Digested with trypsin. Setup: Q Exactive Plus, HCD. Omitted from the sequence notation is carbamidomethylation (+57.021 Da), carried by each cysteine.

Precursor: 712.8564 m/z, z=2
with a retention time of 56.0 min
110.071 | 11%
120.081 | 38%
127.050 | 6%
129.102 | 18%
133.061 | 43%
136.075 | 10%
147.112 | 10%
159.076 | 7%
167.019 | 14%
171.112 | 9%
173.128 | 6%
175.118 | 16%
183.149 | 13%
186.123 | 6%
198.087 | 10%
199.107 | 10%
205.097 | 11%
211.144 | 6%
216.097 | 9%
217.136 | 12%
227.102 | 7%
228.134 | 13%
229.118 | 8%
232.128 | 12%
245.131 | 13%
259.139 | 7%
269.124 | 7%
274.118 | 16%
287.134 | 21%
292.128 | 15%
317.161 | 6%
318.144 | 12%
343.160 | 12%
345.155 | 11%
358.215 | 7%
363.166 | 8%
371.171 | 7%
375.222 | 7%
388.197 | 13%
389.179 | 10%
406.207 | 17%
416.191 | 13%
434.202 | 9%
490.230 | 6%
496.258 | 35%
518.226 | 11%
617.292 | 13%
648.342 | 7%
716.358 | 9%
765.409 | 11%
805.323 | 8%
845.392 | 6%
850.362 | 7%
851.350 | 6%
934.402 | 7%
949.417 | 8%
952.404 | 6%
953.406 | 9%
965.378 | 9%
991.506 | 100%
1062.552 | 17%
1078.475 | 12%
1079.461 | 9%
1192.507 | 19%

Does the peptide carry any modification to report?
Nope.

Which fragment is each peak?
147.112 y1
375.222 y3
765.409 y7
991.506 y9
496.258 y9++
1062.552 y10
205.097 b2
292.128 b3
363.166 b4
434.202 b5
129.102 y1-H2O
274.118 b3-H2O
345.155 b4-H2O
416.191 b5-H2O
406.207 a5
198.087 internal GSA-H2O
216.097 internal GSA
287.134 internal GSAA
518.226 internal PEGAY
617.292 internal PEGAYV
120.081 Imm-F
136.075 Imm-Y

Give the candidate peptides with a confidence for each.
- FGSAAPEGAYVVEK (confidence 99%)

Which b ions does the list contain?
b2, b3, b4 and b5.